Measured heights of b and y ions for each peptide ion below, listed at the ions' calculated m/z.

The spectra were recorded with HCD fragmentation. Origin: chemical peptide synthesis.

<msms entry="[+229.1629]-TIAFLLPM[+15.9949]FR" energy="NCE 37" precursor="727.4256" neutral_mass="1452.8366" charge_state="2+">
<moz>175.119 322.187 331.218 444.302 515.339 566.276 662.407 679.360 775.492 792.444 888.576 939.512 985.628 1010.549 1123.633</moz>
<y>32 16 57 37 46 7 72 4 100 4 75 5 1 6 4</y>
<assignment>"y1" "y2" "b1" "b2" "b3" "y4" "b4" "y5" "b5" "y6" "b6" "y7" "b7" "y8" "y9"</assignment>
</msms>

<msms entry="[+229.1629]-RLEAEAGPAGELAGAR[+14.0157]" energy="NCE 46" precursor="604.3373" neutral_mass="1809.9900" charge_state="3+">
<moz>189.135 193.639 250.181 260.172 314.703 317.193 350.221 386.271 388.230 414.742 450.261 478.772 499.355 501.314 527.298 562.817 591.327 628.398 630.357 655.849 687.378 699.435 758.416 828.478 855.468 899.515 912.490 956.536 983.527 1310.690</moz>
<y>100 23 3 6 55 28 17 24 54 79 23 53 4 45 22 12 15 20 12 9 50 10 43 29 11 10 9 29 4 3</y>
<assignment>"y1" "b1(2+)" "b2(2+)" "y2" "b3(2+)" "y3" "b4(2+)" "b1" "y4" "b5(2+)" "b6(2+)" "b7(2+)" "b2" "y5" "b8(2+)" "b9(2+)" "b10(2+)" "b3" "y6" "b11(2+)" "y7" "b4" "y8" "b5" "y9" "b6" "y10" "b7" "y11" "b11"</assignment>
</msms>

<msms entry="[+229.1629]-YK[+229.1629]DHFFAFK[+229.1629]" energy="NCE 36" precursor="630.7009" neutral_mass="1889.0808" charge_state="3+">
<moz>375.749 376.276 393.234 433.263 501.792 523.344 575.326 594.381 648.861 684.379 741.450 749.435 757.913 865.518 888.518 1002.577 1025.577 1140.604 1149.646 1296.714</moz>
<y>1 17 3 100 33 17 21 25 13 11 30 2 3 10 17 3 21 4 1 1</y>
<assignment>"b2(2+)" "y1" "b1" "b3(2+)" "b4(2+)" "y2" "b5(2+)" "y3" "b6(2+)" "b7(2+)" "y4" "y8(2+)" "b8(2+)" "b3" "y5" "b4" "y6" "y7" "b5" "b6"</assignment>
</msms>

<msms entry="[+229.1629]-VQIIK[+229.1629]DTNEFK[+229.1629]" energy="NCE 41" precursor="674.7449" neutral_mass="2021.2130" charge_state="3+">
<moz>329.239 376.276 457.297 520.865 523.344 570.381 578.379 628.903 652.387 670.385 683.465 685.924 726.927 750.445 766.430 783.469 823.980 847.498 867.477 982.504 1040.723 1155.750 1339.762 1452.846 1693.989</moz>
<y>68 44 100 7 45 55 49 6 18 10 32 17 14 17 17 8 4 16 43 28 2 4 6 3 3</y>
<assignment>"b1" "y1" "b2" "b5(2+)" "y2" "b3" "b6(2+)" "b7(2+)" "y3" "y7(2+)" "b4" "b8(2+)" "y8(2+)" "b9(2+)" "y4" "y9(2+)" "b10(2+)" "y10(2+)" "y5" "y6" "b5" "b6" "y7" "y8" "y10"</assignment>
</msms>

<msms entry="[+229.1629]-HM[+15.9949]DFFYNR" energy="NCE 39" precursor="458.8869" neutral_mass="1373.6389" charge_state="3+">
<moz>175.119 184.118 257.636 289.162 315.149 367.229 452.225 514.265 599.294 629.291 746.362 861.389</moz>
<y>49 26 16 21 52 100 66 3 60 15 19 8</y>
<assignment>"y1" "b1(2+)" "b2(2+)" "y2" "b3(2+)" "b1" "y3" "b2" "y4" "b3" "y5" "y6"</assignment>
</msms>

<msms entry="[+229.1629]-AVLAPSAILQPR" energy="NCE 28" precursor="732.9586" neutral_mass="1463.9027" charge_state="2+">
<moz>175.119 272.172 301.207 400.276 441.264 513.360 584.397 626.398 697.436 768.482 784.468 839.519 881.520 952.557 1065.641 1164.710</moz>
<y>4 21 67 84 2 68 100 3 2 2 3 9 74 38 36 18</y>
<assignment>"y1" "y2" "b1" "b2" "y8(2+)" "b3" "b4" "y5" "y6" "b6" "y7" "b7" "y8" "y9" "y10" "y11"</assignment>
</msms>

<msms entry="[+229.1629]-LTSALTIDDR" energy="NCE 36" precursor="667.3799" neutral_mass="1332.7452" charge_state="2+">
<moz>175.119 290.146 343.254 405.173 444.302 518.257 531.334 602.371 619.305 715.455 732.389 803.426 816.503 890.458 929.587 991.505 1044.614 1159.641</moz>
<y>50 100 18 3 8 1 8 18 3 17 3 2 13 5 3 12 22 8</y>
<assignment>"y1" "y2" "b1" "y3" "b2" "y4" "b3" "b4" "y5" "b5" "y6" "y7" "b6" "y8" "b7" "y9" "b8" "b9"</assignment>
</msms>

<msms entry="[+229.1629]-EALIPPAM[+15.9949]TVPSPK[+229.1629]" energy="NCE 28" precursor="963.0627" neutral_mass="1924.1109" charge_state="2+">
<moz>359.213 430.250 473.328 543.334 635.357 656.418 657.413 691.899 753.471 756.482 857.529 921.561 1172.655 1268.712 1269.707</moz>
<y>3 6 11 35 37 100 46 1 2 2 2 1 2 3 30</y>
<assignment>"b1" "b2" "y2" "b3" "y10(2+)" "b4" "y4" "y11(2+)" "b5" "y5" "y6" "b7" "y9" "b10" "y10"</assignment>
</msms>

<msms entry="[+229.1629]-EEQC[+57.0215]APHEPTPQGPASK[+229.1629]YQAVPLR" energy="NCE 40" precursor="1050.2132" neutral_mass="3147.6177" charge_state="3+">
<moz>175.119 288.203 359.213 385.256 484.324 488.255 541.250 555.361 605.772 616.314 654.298 683.420 704.822 729.935 776.345 822.475 846.483 847.382 871.002 921.525 944.435 970.052 1081.493 1203.741 1210.536 1290.773 1361.810 1458.863 1515.885 1740.996 1939.096</moz>
<y>26 12 19 25 5 27 23 7 14 34 6 5 2 5 64 2 7 100 20 4 7 7 18 2 15 5 3 8 11 10 4</y>
<assignment>"y1" "y2" "b1" "y3" "y4" "b2" "b7(2+)" "y5" "b8(2+)" "b3" "b9(2+)" "y6" "b10(2+)" "y11(2+)" "b4" "y13(2+)" "y7" "b5" "y14(2+)" "y15(2+)" "b6" "y16(2+)" "b7" "y8" "b8" "y9" "y10" "y11" "y12" "y14" "y16"</assignment>
</msms>

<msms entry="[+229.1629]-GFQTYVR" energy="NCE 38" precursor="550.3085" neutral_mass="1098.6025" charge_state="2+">
<moz>175.119 274.187 287.192 434.260 437.251 538.298 562.319 663.366 666.357 813.425 826.430 925.498</moz>
<y>100 5 10 15 8 7 31 54 5 5 34 12</y>
<assignment>"y1" "y2" "b1" "b2" "y3" "y4" "b3" "b4" "y5" "y6" "b5" "b6"</assignment>
</msms>

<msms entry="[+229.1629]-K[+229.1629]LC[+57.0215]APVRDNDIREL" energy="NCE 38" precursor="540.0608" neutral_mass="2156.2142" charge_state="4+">
<moz>132.102 294.218 350.760 417.246 428.606 430.775 466.294 466.948 504.962 514.820 530.330 543.305 564.354 580.999 613.828 645.357 649.347 729.362 759.400 785.904 814.453 874.427</moz>
<y>4 9 7 27 3 17 38 8 4 3 63 100 7 6 3 3 2 3 5 2 2 4</y>
<assignment>"y1" "b1(2+)" "b2(2+)" "y3" "b7(3+)" "b3(2+)" "b4(2+)" "b8(3+)" "b9(3+)" "b5(2+)" "y4" "b10(3+)" "b6(2+)" "b11(3+)" "y10(2+)" "y5" "y11(2+)" "y12(2+)" "y6" "y13(2+)" "b10(2+)" "y7"</assignment>
</msms>

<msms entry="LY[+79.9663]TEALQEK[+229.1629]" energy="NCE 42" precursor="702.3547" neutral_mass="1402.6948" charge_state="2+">
<moz>357.121 376.276 458.169 505.318 587.211 633.377 746.461 817.498 946.541 1047.588</moz>
<y>100 91 25 68 7 65 45 29 9 10</y>
<assignment>"b2" "y1" "b3" "y2" "b4" "y3" "y4" "y5" "y6" "y7"</assignment>
</msms>

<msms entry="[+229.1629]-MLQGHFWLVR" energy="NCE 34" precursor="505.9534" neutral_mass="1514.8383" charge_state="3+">
<moz>175.119 274.187 360.713 361.211 387.271 398.720 429.243 457.753 472.255 474.295 521.783 565.294 573.351 578.325 602.353 621.836 659.375 671.371 720.419 796.434 857.478 914.500 1042.558</moz>
<y>29 8 2 19 30 70 17 6 25 29 1 12 97 3 39 10 92 2 100 9 5 9 2</y>
<assignment>"y1" "y2" "y5(2+)" "b1" "y3" "b5(2+)" "y6(2+)" "y7(2+)" "b6(2+)" "b2" "y8(2+)" "b7(2+)" "y4" "y9(2+)" "b3" "b8(2+)" "b4" "b9(2+)" "y5" "b5" "y6" "y7" "y8"</assignment>
</msms>

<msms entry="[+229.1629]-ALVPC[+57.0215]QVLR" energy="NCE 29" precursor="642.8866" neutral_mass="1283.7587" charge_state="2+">
<moz>175.119 301.207 414.291 513.360 772.413 871.482 898.502 984.566 997.570 1110.654</moz>
<y>43 33 36 100 92 28 17 37 9 29</y>
<assignment>"y1" "b1" "b2" "b3" "y6" "y7" "b6" "y8" "b7" "b8"</assignment>
</msms>